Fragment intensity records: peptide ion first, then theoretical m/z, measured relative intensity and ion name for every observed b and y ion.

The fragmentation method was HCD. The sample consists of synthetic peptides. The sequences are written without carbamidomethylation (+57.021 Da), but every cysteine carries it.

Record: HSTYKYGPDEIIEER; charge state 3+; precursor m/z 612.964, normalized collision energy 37
175.119|42 <y1>, 225.098|50 <b2>, 304.162|68 <y2>, 326.146|7 <b3>, 390.687|3 <b6 2+>
419.198|5 <b7 2+>, 433.204|25 <y3>, 489.209|13 <b4>, 500.751|12 <y8 2+>, 525.238|2 <b9 2+>
529.262|7 <y9 2+>, 546.288|64 <y4>, 589.759|6 <b10 2+>, 617.304|8 <b5>, 646.301|2 <b11 2+>
659.372|48 <y5>, 674.841|14 <y11 2+>, 780.367|2 <b6>, 788.415|64 <y6>, 806.896|2 <y13 2+>
837.389|6 <b7>, 850.412|5 <y14 2+>, 903.442|49 <y7>, 1000.495|47 <y8>, 1057.516|100 <y9>
1220.579|69 <y10>, 1348.674|9 <y11>

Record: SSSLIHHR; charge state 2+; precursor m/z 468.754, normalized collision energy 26
175.071|13 <b2>, 175.119|27 <y1>, 262.103|14 <b3>, 281.664|9 <y4 2+>, 312.178|43 <y2>
338.206|17 <y5 2+>, 375.187|23 <b4>, 381.722|70 <y6 2+>, 425.238|30 <y7 2+>, 449.237|100 <y3>
488.271|7 <b5>, 562.321|67 <y4>, 625.330|21 <b6>, 675.405|18 <y5>, 762.437|38 <y6>

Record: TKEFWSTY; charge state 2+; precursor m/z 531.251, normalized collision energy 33
182.081|100 <y1>, 230.150|19 <b2>, 283.129|47 <y2>, 346.674|3 <b5 2+>, 359.193|14 <b3>
370.161|5 <y3>, 506.261|14 <b4>, 556.240|3 <y4>, 692.340|15 <b5>, 779.372|11 <b6>
880.420|8 <b7>, 960.446|3 <y7>